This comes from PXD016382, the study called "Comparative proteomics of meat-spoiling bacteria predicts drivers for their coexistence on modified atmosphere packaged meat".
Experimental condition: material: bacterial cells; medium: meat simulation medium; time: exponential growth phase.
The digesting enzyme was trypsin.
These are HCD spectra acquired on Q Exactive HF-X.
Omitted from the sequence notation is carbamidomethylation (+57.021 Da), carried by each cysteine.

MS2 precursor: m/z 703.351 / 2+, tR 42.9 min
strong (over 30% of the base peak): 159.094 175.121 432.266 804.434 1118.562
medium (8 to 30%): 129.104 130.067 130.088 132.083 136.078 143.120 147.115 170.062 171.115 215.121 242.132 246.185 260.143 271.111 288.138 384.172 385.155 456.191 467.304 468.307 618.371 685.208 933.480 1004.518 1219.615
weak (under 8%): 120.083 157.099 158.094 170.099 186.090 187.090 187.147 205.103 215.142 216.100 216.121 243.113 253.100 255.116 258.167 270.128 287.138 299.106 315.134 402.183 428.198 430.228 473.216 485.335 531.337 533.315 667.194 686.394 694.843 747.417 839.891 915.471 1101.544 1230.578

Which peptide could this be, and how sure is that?
WTNAEGESVWVK
Confidence in the match: confident
Close rivals: n/a

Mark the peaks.
immonium W: 159.094
y7+: 804.434
y10+: 1118.562
y3+: 432.266
y8+: 933.480
b2+: 288.138
y9+: 1004.518
y1+: 147.115
a2+: 260.143
y11+: 1219.615
y2+: 246.185
y5+: 618.371
y1-H2O+: 129.104
b3-H2O+: 384.172
b4-NH3+: 456.191
y1-NH3+: 130.088
b3-NH3+: 385.155
b3+: 402.183
b2-H2O+: 270.128
int. NA: 186.090
y8-H2O+: 915.471
int. TNA: 287.138
y6+: 747.417
b4+: 473.216
y10-NH3+: 1101.544
int. NA-CO: 158.094
int. NAE: 315.134
y4+: 531.337
int. TN: 216.100
prec-NH3++: 694.843